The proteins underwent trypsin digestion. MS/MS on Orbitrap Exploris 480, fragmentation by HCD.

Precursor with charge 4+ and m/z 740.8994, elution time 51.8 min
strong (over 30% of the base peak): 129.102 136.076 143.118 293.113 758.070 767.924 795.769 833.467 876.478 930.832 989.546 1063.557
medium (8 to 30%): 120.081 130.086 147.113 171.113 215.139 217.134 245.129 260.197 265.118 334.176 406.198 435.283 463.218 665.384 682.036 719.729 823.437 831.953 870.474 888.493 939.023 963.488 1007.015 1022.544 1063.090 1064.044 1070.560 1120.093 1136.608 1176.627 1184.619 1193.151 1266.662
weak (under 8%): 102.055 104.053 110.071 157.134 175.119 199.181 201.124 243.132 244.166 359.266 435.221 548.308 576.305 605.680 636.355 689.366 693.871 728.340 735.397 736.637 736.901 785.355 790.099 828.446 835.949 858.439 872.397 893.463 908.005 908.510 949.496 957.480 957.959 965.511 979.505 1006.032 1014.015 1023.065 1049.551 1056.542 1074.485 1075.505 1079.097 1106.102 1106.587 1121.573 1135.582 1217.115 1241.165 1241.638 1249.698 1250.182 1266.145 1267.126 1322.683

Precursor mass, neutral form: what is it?
2959.568 Da, i.e. (m/z − 1.00728) × 4.

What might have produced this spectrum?
GIYELLDINDTLRDMITDRAPSVVLK
Posterior probability: 99%

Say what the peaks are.
immonium E 102.055; immonium M 104.053; y1-H2O 129.102; y1-NH3 130.086; immonium Y 136.076; a2 143.118; y1 147.113; b2 171.113; internal-TL 215.139; y2 260.197; internal-YE-CO 265.118; internal-YE 293.113; b3 334.176; y3 359.266; internal-IYE 406.198; y8²⁺ 435.283; b4 463.218; a5 548.308; b5 576.305; y16³⁺ 605.680; y12²⁺ 665.384; y18³⁺ 682.036; y19³⁺ 719.729; precursor-NH3⁴⁺ 736.637; y20³⁺ 758.070; y21³⁺ 795.769; y22³⁺ 833.467; y23³⁺ 876.478; y16²⁺ 908.005; y16²⁺ 13C 908.510; y24³⁺ 930.832; y18²⁺ 1022.544; y19-NH3²⁺ 1070.560; y19²⁺ 1079.097; y20²⁺ 1136.608; y21-NH3²⁺ 1184.619; y21²⁺ 1193.151; y22-NH3²⁺ 1241.165; y22²⁺ 1249.698

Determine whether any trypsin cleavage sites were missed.
2 in total, after R13 and R19.

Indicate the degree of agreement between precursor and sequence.
The theoretical m/z is 740.8995, which gives an error of -0.1 ppm.

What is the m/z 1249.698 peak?
The peak at m/z 1249.698 is y22²⁺: the last 22 residues (LLDINDTLRDMITDRAPSVVLK), charge 2+.

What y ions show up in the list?
y1, y2, y3, y8, y12, y16, y18, y19, y20, y21, y22, y23 and y24.